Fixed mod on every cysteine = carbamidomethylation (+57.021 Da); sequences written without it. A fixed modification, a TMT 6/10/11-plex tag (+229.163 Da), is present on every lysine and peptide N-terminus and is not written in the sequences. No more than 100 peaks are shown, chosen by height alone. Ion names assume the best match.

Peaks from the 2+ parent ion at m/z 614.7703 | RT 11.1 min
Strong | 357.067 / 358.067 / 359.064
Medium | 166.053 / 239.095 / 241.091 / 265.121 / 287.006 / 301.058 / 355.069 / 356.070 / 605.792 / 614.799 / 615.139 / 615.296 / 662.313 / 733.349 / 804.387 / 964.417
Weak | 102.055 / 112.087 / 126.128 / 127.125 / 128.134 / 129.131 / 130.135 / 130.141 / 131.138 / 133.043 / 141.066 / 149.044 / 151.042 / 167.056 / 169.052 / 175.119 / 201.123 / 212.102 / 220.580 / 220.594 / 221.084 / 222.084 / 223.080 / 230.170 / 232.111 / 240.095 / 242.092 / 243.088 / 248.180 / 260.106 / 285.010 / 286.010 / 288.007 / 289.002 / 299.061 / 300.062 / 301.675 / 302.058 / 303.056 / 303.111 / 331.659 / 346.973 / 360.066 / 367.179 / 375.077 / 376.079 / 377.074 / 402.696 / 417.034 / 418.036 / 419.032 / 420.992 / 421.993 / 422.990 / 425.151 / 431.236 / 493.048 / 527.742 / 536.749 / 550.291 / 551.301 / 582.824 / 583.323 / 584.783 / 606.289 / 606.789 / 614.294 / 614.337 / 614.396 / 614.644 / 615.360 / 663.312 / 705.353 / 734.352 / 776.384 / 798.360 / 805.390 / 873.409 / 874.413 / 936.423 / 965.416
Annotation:
- y1-CH4SO+, 102.055
- reporter, 126.128
- reporter, 127.125
- reporter, 128.134
- reporter, 129.131
- reporter, 130.135
- reporter, 130.141
- reporter, 131.138
- immonium C(cam), 133.043
- y1+, 166.053
- y1+ isotope, 167.056
- y2-CH4SO+, 201.123
- whole tag, 230.170
- y2+, 265.121
- y3+, 425.151
- b4+, 662.313
- b4+ isotope, 663.312
- a5+, 705.353
- b5+, 733.349
- b5+ isotope, 734.352
- b6+, 804.387
- b6+ isotope, 805.390
- a7+, 936.423
- b7+, 964.417
- b7+ isotope, 965.416
ID: CSGQAACVM(ox)
Confidence in the match: 99%
Modified residues: oxidation on M9
Error: +0.9 ppm
Bonds covered: 5 of 8
Neutral mass: 1227.526 Da
Cleavage: one end was not made by the enzyme
Residues the ladder does not order: C1-Q4

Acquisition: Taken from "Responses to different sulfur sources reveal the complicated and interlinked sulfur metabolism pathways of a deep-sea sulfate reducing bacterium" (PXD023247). This sample is of Oceanidesulfovibrio marinus origin. Conditions of this sample: run type: fraction series; strain: CS1; material: cells. Proteins were cut into peptides with trypsin. Which instrument and fragmentation? Q Exactive Plus and HCD.